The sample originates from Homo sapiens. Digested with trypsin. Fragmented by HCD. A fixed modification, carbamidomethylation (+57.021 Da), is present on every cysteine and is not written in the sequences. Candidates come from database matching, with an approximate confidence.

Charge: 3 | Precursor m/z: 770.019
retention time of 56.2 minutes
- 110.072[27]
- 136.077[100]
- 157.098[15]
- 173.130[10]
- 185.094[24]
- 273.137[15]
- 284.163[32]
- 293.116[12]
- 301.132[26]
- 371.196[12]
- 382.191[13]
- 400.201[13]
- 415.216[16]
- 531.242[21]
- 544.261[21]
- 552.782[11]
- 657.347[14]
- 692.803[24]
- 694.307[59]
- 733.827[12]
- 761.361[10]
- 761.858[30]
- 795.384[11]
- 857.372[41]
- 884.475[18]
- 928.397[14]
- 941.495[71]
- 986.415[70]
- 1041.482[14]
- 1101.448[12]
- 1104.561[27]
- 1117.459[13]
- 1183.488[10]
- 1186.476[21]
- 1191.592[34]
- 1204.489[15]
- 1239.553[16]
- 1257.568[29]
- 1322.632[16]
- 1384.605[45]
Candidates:
- HYVMYYEMSYGLNIEMHK (0.99)
Mods: none
Chemical formula: C105H150N24O29S3
Monoisotopic mass: 2307.0163 Da
Bonds covered: 13 of 17
Precursor neutral mass: 2307.035 Da
Order not fixed by the main ion series: H1-Y2, L12-N13, M16-K18
Peak assignments: 110.072 [H immonium] | 136.077 [Y immonium] | 273.137 [a(2)] | 293.116 [internal YE] | 301.132 [b(2)] | 382.191 [b(3)-H2O] | 400.201 [b(3)] | 415.216 [y(3)] | 531.242 [b(4)] | 544.261 [y(4)] | 552.782 [y(9)++] | 657.347 [y(5)] | 694.307 [b(5)] | 857.372 [b(6)] | 884.475 [y(7)] | 941.495 [y(8)] | 986.415 [b(7)] | 1104.561 [y(9)] | 1117.459 [b(8)] | 1186.476 [b(9)-H2O] | 1191.592 [y(10)] | 1204.489 [b(9)] | 1322.632 [y(11)]